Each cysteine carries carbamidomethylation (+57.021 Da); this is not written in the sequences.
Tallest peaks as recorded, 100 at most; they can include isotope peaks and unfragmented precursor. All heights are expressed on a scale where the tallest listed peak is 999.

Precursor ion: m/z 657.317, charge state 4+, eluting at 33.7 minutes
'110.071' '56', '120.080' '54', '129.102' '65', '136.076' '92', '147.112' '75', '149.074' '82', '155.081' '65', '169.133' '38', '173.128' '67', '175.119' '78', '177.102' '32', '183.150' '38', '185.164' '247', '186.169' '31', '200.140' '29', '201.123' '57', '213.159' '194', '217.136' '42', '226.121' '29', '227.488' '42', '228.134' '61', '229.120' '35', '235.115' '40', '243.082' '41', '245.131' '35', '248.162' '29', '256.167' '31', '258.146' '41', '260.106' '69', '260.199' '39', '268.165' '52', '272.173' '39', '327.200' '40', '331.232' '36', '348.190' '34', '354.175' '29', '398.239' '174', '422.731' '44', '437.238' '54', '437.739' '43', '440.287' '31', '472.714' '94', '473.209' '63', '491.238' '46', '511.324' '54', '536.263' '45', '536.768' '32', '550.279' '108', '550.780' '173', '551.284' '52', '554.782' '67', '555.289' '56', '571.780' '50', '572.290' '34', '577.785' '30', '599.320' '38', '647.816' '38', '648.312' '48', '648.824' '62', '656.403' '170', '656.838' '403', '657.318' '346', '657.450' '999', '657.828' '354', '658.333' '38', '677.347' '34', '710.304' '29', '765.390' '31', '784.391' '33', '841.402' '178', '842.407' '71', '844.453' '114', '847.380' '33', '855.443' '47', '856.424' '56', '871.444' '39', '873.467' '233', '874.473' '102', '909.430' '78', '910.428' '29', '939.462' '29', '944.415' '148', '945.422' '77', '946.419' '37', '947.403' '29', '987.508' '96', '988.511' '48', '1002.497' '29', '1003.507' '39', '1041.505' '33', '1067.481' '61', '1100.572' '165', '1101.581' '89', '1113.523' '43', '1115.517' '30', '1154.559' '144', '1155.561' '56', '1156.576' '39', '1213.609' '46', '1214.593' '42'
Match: MQPQQHPSPVAEAAPLPHCPMFR
Estimated confidence: 90%
Cleavages seen: 8 of 22; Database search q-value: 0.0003; Species: Bos taurus
What each peak is: 110.071 = Imm-H; 120.080 = Imm-F; 175.119 = y_1; 243.082 = b_2-NH3; 260.106 = b_2; 472.714 = y_7²⁺; 550.279 = y_4; 551.284 = y_4 M+1; 577.785 = y_9²⁺; 648.824 = y_11²⁺; 657.318 = precursor⁴⁺; 710.304 = y_5; 847.380 = b_7; 944.415 = y_7; 945.422 = y_7 M+1; 946.419 = y_7 M+2; 1113.523 = b_10-NH3; 1154.559 = y_9; 1155.561 = y_9 M+1

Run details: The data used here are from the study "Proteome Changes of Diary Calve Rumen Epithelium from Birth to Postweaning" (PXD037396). The sample derives from Bos taurus. The study follows how the rumen epithelium of dairy calves changes in protein make-up from birth to after weaning. Male Holstein calves were sampled at day 0, 30, 60 and 90 of age, five per age. Their rumen epithelium was profiled by label-free shotgun proteomics. Experimental condition: strain: Holstein; material: rumen epithelium. The digestion used trypsin. The fragmentation method was HCD, and the measurements were made on Q Exactive HF.